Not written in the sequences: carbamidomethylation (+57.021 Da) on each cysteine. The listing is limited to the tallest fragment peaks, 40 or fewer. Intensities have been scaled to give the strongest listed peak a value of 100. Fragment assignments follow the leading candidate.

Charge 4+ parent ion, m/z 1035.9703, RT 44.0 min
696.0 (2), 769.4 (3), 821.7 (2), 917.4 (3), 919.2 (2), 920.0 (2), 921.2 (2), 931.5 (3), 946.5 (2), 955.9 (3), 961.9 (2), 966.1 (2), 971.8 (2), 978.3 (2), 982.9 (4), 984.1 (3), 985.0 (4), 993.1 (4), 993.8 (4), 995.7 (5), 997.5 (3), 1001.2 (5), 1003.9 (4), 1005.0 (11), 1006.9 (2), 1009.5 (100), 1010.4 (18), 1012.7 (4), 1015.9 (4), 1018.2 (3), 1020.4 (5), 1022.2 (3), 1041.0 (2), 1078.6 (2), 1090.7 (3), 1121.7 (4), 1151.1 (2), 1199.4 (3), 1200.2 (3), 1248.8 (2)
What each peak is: none
Proposed sequence: no reliable match
Neutral mass: 4139.852 Da

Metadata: Source organism: Staphylococcus aureus. Digested with trypsin. The peptide ions were fragmented by CID; the mass spectrometer was LTQ Orbitrap Elite. The fragment scans are low resolution (about ±0.5 m/z).